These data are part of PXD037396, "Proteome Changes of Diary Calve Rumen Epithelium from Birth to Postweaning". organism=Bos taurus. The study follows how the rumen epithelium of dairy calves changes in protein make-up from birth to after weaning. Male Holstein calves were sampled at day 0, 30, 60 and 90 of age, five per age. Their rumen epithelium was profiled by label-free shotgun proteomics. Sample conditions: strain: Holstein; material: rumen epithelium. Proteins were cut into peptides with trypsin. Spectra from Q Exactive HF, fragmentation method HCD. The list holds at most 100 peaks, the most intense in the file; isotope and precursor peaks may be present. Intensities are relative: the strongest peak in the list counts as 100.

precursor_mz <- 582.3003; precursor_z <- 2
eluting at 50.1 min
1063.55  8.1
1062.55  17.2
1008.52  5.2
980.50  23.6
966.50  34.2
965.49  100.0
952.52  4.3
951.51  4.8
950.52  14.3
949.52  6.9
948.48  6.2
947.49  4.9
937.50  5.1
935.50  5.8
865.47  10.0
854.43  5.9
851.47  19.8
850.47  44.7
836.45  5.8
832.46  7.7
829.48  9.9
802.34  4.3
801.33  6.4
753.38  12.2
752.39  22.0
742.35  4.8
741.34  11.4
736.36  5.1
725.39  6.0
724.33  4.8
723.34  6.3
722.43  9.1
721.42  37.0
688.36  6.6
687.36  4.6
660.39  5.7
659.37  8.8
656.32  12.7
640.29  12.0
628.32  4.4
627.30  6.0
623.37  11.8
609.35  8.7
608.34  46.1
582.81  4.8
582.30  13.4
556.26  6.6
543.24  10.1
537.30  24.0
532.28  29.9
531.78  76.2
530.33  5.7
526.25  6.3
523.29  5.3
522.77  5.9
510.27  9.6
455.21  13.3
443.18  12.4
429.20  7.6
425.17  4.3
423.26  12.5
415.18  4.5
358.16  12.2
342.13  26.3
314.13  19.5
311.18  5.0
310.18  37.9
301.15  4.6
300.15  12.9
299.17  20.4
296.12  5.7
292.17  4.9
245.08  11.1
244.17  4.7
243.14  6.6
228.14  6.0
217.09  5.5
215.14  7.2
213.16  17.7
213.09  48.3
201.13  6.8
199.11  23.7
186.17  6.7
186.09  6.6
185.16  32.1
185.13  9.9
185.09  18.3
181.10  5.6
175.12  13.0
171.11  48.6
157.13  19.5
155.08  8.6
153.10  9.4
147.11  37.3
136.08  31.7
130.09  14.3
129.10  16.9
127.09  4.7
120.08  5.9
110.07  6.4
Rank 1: TPDELANLYK
ID confidence: 99%
Modifications: none; Chemical formula: C52H82N12O18; Matched intensity: 70%; Cleavages seen: 9 of 9; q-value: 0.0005; Neutral mass: 1162.586 Da; Residues the ladder does not order: none
Peak identities: 965.49: y8, 531.78: y9++, 171.11: a2, 213.09: internal PD, 608.34: y5, 850.47: y7, 310.18: y2, 147.11: y1, 721.42: y6, 966.50: y8 M+1, 136.08: imm. Y, 532.28: y9++ M+1, 342.13: internal PDE, 537.30: y4, 199.11: b2, 299.17: internal LAN, 851.47: y7 M+1, 157.13: internal LA-CO, 314.13: b3, 185.09: internal PD-CO, 1062.55: y9, 129.10: y1-H2O, 130.09: y1-NH3, 455.21: internal PDEL, 423.26: y3, 443.18: b4, 358.16: internal DEL, 640.29: internal PDELAN, 741.34: b7, 245.08: internal DE, 185.13: internal LA, 1063.55: y9 M+1, 832.46: y7-H2O, 429.20: internal DELA, 215.14: internal EL-CO, 556.26: b5, 186.09: internal AN, 243.14: internal EL, 723.34: b7-H2O, 948.48: y8-NH3, 627.30: b6, 228.14: internal NL, 854.43: b8, 522.77: y9-H2O++, 296.12: b3-H2O, 181.10: b2-H2O, 311.18: y2 M+1, 292.17: y2-H2O, 947.49: y8-H2O, 742.35: b7 M+1, 425.17: b4-H2O